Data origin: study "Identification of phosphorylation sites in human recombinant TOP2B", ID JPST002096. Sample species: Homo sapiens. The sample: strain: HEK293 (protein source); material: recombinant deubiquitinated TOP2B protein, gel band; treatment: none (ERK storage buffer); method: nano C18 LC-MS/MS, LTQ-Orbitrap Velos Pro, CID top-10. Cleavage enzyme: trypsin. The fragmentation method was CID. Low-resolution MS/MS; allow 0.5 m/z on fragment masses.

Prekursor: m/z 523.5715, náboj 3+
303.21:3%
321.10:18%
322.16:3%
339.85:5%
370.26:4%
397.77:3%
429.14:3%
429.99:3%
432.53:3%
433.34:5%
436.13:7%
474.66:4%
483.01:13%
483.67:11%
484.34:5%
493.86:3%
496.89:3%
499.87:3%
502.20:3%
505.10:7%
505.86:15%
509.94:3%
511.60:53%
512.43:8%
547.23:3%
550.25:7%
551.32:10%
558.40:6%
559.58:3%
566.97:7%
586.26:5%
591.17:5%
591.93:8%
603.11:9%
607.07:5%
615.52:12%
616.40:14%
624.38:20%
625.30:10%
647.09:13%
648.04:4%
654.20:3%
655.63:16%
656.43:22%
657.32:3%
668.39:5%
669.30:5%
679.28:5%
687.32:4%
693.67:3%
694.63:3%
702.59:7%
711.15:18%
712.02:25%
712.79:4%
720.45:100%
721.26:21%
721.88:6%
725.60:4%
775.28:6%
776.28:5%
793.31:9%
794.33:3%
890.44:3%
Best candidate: KEESETAN[Deamidated]KN[Deamidated]DSSK
ID confidence: high
Elemental formula: C61H101N17O31
Calculated monoisotopic mass: 1567.6849 Da
Error: +4.9 ppm
Intensity explained: 36%
Bonds covered: 8 of 13
From protein: DNA topoisomerase 2-beta (TOP2B, Q02880)
Protein positions: 34-47
Observed mass: 1567.693 Da
Residues whose order the peaks leave open: E3-E5, T6-A7, S12-K14
Annotated peaks: 321.10 y(3), 436.13 y(4), 551.32 y(5), 679.28 y(6), 483.67 y(9)++, 656.43 y(12)++, 720.45 y(13)++, 603.11 b(5), 775.28 b(7), 890.44 b(8), 712.02 b(13)++ or y(13)-H2O++